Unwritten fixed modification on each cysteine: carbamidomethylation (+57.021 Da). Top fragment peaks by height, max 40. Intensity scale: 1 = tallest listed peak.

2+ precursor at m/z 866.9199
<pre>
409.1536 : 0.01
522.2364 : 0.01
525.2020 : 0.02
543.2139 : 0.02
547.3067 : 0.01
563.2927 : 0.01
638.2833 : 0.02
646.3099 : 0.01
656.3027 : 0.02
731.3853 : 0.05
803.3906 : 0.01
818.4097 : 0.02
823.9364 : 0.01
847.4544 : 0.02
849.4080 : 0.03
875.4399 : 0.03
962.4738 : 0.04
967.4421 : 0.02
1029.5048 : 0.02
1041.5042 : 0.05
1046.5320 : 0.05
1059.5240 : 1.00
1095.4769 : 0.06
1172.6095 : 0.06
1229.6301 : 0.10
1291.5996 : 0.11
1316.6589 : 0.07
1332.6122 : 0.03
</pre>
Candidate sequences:
- SAGGGSSGLPSGSPAGSFPR (highly likely)
Calculated mass: 1731.8176 Da; Error: +4.4 ppm; Backbone bonds with an ion: 9 of 19; Protein match: SNF2 family N-terminal domain containing protein (BN1205_060250, B9Q6I4); Organism: Toxoplasma gondii
Peak labels: 543.2139 b8-H2O; 563.2927 y5; 656.3027 b9-H2O; 731.3853 y7; 818.4097 y8; 875.4399 y9; 962.4738 y10; 1041.5042 y11-H2O; 1059.5240 y11; 1172.6095 y12; 1229.6301 y13; 1316.6589 y14

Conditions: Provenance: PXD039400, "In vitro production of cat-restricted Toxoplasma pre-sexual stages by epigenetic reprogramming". Species listed for the study: Homo sapiens and Toxoplasma gondii RH. Recorded for this sample: strain: RH AP2XII-1 mAID / AP2XI-2 mAID; material: infected human foreskin fibroblast cells; genotype: AP2XII-1 and AP2XI-2 conditional double knockdown (auxin-inducible degron); treatment: indole-3-acetic acid (AP2 depletion); time: 48 h; medium: DMEM with 10% fetal bovine serum. Digestion: trypsin. Recorded on Q Exactive HF.